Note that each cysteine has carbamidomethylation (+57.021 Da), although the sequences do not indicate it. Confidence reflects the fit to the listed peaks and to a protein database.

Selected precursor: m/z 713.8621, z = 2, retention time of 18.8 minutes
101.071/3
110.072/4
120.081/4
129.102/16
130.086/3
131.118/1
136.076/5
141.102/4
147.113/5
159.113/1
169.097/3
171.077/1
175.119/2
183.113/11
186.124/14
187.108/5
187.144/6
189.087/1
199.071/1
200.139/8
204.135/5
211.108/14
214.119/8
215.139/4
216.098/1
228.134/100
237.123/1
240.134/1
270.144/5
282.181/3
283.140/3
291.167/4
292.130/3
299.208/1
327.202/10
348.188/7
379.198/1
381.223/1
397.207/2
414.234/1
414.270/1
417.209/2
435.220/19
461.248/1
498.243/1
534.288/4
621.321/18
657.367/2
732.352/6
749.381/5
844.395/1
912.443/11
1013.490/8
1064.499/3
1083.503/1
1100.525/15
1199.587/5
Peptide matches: {"INVSTYQSVSGSGK": 0.99}
Modifications: none
Calculated monoisotopic mass: 1425.7100 Da
Precursor mass error: -0.2 ppm
Cleavages seen: 12 of 13
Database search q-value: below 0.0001
Protein: Aspartate-semialdehyde dehydrogenase (asd, B6EIW4)
Position in protein: 153-166
Species: Aliivibrio salmonicida
Fragment annotation: 101.07 -> imm(Q) | 129.10 -> y1-H2O | 130.09 -> y1-NH3 | 136.08 -> imm(Y) | 147.11 -> y1 | 171.08 -> int. ST-H2O | 186.12 -> y2-H2O | 187.11 -> y2-NH3 | 189.09 -> int. ST | 200.14 -> a2 | 204.14 -> y2 | 211.11 -> b2-NH3 | 214.12 -> int. NV | 216.10 -> int. QS | 228.13 -> b2 | 291.17 -> y3 | 292.13 -> int. YQ | 299.21 -> a3 | 327.20 -> b3 | 348.19 -> y4 | 397.21 -> b4-NH3 | 414.23 -> b4 | 417.21 -> y5-H2O | 435.22 -> y5 | 498.24 -> y10-H2O(2+) | 534.29 -> y6 | 621.32 -> y7 | 732.35 -> y8-NH3 | 749.38 -> y8 | 912.44 -> y9 | 1013.49 -> y10 | 1083.50 -> y11-NH3 | 1100.53 -> y11 | 1199.59 -> y12

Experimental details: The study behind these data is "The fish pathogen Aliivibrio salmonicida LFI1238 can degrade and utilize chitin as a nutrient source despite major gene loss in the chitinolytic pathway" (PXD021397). Sample organism: Aliivibrio salmonicida LFI1238. Conditions of this sample: strain: LFI1238; medium: minimal medium with 1% beta-chitin as sole carbon source; time: mid-exponential phase. Digestion enzyme: trypsin. The fragmentation method was HCD, and the measurements were made on Q Exactive.